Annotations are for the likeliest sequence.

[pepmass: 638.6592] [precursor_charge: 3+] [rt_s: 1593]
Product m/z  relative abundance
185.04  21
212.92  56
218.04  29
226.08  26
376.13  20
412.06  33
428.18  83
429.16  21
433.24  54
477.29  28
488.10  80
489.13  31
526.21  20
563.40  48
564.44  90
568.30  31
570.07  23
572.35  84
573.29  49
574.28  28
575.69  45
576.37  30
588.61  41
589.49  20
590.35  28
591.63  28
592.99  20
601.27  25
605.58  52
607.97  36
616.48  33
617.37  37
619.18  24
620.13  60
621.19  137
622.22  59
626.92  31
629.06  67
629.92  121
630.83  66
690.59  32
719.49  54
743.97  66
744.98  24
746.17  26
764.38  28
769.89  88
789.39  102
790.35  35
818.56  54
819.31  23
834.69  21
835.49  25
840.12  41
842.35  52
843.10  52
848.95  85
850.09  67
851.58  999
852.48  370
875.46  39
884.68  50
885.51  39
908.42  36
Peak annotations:
- y2 +AK, 218.04
- y4 +PI, 428.18
- y7 +QGC(triox), 764.38
- y12++, 626.92
- y14++ +GK, 719.49
- y15++ +T, 769.89
- b3 +VIY, 376.13
- b4 +T, 477.29
- b16++, 848.95
- y16++ or y8, 851.58
- y4 isotope, 429.16
Candidate sequences:
  VIYTGKEGKSSQGC(triox)PIAK (prob. 0.55)

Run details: The sample was prepared from Homo sapiens. Protein cleavage by trypsin. Acquired on LTQ Orbitrap Elite with CID. Fragments were measured at unit resolution, so match them within 0.5 m/z.